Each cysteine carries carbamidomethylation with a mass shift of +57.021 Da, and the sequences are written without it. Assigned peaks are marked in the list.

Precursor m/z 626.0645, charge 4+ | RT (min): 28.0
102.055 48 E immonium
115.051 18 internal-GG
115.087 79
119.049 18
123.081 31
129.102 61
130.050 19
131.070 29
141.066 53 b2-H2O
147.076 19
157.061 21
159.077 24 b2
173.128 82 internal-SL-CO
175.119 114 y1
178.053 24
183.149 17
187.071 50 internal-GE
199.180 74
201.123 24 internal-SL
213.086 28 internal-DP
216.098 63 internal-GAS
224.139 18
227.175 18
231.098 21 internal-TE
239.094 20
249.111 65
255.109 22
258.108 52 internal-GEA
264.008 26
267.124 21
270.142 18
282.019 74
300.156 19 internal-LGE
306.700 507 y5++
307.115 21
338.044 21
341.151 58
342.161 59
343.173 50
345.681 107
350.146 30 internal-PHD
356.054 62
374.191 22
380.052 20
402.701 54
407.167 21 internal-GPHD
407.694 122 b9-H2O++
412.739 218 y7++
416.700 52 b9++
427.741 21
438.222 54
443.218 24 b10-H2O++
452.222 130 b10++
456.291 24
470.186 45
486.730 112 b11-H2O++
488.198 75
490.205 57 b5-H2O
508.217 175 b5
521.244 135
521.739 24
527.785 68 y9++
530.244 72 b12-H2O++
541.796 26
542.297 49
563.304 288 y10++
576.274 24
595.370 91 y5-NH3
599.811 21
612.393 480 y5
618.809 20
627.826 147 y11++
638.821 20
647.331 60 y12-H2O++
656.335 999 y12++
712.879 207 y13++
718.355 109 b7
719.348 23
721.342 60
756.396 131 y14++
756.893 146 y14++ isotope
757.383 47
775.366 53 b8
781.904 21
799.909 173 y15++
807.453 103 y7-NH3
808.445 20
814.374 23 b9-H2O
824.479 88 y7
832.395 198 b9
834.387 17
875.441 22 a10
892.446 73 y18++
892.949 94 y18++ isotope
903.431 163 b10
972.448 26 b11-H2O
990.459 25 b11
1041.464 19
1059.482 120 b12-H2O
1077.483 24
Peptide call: TGPHDPLGGASSLGEATEPDPLRAR (prob. 0.99)
Molecular formula: C105H169N33O38 | Theoretical neutral mass: 2500.2306 Da | Error: -0.7 ppm | Cleavages seen: 15 of 24 | Protein match: Carboxypeptidase Z (CPZ, Q66K79) | Species: Homo sapiens | Order not fixed by the main ion series: T1-G2, P3-D5, P6-L7, T17-E18, P19-D20, P21-A24

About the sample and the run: The biological source of the sample is Homo sapiens. Conditions of this sample: material: ejaculated spermatozoa. Peptides were generated by digestion with trypsin. Fragmentation used: HCD.